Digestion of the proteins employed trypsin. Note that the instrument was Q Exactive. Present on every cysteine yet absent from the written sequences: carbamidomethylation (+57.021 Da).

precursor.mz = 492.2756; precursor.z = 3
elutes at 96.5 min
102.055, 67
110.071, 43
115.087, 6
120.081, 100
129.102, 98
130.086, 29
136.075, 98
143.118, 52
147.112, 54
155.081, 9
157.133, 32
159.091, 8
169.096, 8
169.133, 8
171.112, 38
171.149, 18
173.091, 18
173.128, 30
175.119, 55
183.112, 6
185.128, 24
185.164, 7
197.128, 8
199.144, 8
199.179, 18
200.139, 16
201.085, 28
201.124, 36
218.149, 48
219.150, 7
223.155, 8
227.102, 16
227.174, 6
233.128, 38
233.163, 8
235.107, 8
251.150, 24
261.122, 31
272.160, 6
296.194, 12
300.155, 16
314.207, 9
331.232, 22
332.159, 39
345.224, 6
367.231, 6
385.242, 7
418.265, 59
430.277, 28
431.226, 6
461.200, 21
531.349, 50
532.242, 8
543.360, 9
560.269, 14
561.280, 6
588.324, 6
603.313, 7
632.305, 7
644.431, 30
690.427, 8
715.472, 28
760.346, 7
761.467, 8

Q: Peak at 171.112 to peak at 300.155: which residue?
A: Here the gap is 129.043, a match for glutamate (E) with its residue mass of 129.043.

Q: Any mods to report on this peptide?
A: Nope.

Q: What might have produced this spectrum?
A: VAEPYAEALLSLAK, confident, 99%

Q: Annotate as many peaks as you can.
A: 102.055 -> imm E; 129.102 -> y1-H2O+; 130.086 -> y1-NH3+; 136.075 -> imm Y; 143.118 -> a2+; 147.112 -> y1+; 171.112 -> b2+; 200.139 -> y2-H2O+; 201.124 -> y2-NH3+; 218.149 -> y2+; 272.160 -> a3+; 300.155 -> b3+; 314.207 -> y3-NH3+; 331.232 -> y3+; 332.159 -> int(PYA); 385.242 -> int(ALLS); 418.265 -> y4+; 461.200 -> int(AEPY); 531.349 -> y5+; 532.242 -> int(PYAEA); 560.269 -> b5+; 644.431 -> y6+; 715.472 -> y7+; 760.346 -> b7+

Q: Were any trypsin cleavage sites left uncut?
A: The peptide contains none.

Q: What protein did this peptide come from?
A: ATP synthase CF1 delta subunit (atpD, G9FIC3), residues 8 to 21.

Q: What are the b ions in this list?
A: b2, b3, b5 and b7.